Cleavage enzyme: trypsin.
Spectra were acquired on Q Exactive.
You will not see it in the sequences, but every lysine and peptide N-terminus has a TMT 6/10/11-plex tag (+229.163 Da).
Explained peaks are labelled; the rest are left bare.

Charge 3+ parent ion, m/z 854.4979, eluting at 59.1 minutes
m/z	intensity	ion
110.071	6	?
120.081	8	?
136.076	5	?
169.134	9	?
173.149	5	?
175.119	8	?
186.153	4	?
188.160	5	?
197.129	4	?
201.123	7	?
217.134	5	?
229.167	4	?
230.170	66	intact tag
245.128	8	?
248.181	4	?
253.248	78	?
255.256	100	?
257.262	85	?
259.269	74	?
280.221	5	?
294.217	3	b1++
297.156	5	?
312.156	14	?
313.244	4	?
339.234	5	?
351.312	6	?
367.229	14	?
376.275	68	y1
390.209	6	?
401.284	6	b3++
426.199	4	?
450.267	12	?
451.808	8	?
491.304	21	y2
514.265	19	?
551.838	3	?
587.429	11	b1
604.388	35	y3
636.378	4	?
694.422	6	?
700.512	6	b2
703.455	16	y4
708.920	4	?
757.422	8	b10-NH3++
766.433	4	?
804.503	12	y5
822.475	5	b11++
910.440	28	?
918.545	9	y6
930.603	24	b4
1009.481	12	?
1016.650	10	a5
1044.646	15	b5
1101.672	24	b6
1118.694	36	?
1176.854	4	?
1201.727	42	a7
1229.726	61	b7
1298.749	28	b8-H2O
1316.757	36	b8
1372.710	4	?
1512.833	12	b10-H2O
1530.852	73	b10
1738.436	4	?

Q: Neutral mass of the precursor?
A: In daltons, 2560.472, from (m/z − 1.00728) × 3.

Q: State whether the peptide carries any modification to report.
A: No, nothing to report.

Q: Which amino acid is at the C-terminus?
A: Lysine, i.e. K.

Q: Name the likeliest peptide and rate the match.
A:
1. KLTENGQSVDLNTVLDK - 99%

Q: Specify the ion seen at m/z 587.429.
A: The peak at m/z 587.429 is b1: the first residue (K), charge 1+.

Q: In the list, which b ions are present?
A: b1, b2, b3, b4, b5, b6, b7, b8, b10 and b11.

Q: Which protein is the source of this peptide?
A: DUF1421 domain-containing protein (KIW84_011384, A0A9D5GUN4, Pisum sativum), residues 529 to 545.

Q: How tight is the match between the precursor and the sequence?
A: From the calculated m/z, 854.4966, an error of +1.5 ppm follows.